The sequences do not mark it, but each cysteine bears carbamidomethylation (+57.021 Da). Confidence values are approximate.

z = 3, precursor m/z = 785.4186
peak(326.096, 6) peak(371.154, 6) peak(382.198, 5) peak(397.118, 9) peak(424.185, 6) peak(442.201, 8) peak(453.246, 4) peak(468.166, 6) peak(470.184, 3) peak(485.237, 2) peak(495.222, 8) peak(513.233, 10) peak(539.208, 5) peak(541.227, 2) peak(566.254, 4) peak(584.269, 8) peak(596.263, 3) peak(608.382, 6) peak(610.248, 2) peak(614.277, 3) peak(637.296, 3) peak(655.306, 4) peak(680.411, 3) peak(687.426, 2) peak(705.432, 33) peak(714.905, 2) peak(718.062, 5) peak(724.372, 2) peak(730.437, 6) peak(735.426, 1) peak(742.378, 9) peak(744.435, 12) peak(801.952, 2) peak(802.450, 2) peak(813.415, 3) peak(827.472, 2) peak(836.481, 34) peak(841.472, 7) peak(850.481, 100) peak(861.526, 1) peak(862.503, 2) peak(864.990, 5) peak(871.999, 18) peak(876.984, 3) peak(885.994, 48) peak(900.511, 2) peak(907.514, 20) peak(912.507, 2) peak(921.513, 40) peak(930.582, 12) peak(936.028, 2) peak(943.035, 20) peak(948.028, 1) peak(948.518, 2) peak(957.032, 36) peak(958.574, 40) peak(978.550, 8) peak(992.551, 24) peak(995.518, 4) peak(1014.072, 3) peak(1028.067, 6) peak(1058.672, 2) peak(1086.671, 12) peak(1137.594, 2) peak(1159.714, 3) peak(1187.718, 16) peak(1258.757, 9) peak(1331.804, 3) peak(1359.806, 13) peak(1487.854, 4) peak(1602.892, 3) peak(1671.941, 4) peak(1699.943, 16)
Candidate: DSPAAAAAPDGATATKPK(+27.99)PPPIGPK (80%); alternatively DSPAAAAAPDGATATK(+27.99)PKPPPIGPK (5%)
Same sequence; the site is what is uncertain.
Annotated peaks for the first candidate: 608.382 y6 | 705.432 y7 | 861.526 y8 | 958.574 y9 | 1086.671 y10 | 1187.718 y11 | 1258.757 y12 | 1359.806 y13 | 680.411 y13++ | 1487.854 y15 | 744.435 y15++ | 1602.892 y16 | 801.952 y16++ | 1699.943 y17 | 850.481 y17++ | 885.994 y18++ | 921.513 y19++ | 957.032 y20++ | 992.551 y21++ | 1028.067 y22++ | 718.062 y23+++ | 371.154 b4 | 513.233 b6 | 584.269 b7 | 655.306 b8 | 735.426 y15-H2O++ | 841.472 y17-H2O++ | 876.984 y18-H2O++ | 912.507 y19-H2O++ | 948.028 y20-H2O++ | 948.518 y20-NH3++ | 424.185 b5-H2O | 495.222 b6-H2O | 566.254 b7-H2O | 637.296 b8-H2O | 485.237 a6 | 453.246 int(PAAAAA) | 802.450 y16++ 13C

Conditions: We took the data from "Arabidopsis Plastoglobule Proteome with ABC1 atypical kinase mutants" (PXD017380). Organism: Arabidopsis thaliana. Sample details: strain: Col-0; time: 2.5 weeks growth; medium: soil, 16 hour photoperiod. Peptides were generated by digestion with trypsin. The experiment used Q Exactive as its mass spectrometer.